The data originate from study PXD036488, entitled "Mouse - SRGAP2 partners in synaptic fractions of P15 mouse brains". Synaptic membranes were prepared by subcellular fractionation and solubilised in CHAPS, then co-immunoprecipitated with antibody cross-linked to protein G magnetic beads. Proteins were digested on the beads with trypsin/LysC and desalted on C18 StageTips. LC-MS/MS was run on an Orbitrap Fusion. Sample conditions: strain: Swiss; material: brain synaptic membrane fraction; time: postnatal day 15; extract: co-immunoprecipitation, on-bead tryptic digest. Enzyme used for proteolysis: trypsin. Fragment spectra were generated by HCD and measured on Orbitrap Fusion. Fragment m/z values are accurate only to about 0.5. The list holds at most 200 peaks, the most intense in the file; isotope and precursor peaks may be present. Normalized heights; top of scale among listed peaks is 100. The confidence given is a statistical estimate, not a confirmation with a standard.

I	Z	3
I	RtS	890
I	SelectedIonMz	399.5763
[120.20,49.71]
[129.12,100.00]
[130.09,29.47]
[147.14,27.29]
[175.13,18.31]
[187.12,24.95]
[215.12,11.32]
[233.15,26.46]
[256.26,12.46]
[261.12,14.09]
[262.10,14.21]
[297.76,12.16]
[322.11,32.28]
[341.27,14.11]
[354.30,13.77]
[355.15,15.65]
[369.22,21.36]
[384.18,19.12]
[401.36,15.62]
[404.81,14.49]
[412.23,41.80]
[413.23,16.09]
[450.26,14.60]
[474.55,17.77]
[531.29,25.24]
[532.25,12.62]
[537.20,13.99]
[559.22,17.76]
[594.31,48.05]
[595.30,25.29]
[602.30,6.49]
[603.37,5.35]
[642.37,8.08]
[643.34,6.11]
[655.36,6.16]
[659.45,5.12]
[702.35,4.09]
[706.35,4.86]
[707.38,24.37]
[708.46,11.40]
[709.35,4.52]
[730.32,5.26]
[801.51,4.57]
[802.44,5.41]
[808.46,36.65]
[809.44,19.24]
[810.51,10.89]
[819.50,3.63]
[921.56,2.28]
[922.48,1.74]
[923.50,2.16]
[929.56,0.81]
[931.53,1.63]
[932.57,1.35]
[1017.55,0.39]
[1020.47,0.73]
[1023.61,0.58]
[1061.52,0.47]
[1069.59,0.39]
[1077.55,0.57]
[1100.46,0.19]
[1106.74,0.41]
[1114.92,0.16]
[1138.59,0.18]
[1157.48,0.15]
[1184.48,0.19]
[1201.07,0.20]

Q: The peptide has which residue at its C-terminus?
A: R (arginine).

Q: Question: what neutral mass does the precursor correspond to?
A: 1195.707 Da, from (m/z − 1.00728) × 3.

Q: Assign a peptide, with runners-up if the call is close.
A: KFLTLGSKFR, probability 0.99

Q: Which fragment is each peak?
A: 120.20: immonium F, 175.13: y1, 297.76: y5^2+, 322.11: y2, 354.30: y6^2+, 404.81: y7^2+, 450.26: y3, 537.20: y4, 594.31: y5, 603.37: b5, 642.37: b6-H2O, 707.38: y6, 708.46: y6 isotope, 730.32: b7-NH3, 808.46: y7, 809.44: y7 isotope, 921.56: y8

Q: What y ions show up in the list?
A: y1, y2, y3, y4, y5, y6, y7 and y8.

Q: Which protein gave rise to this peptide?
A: Band 4.1-like protein 2 (Epb41l2, O70318), residues 500 to 509 (not unique: other genes encoding it, 2).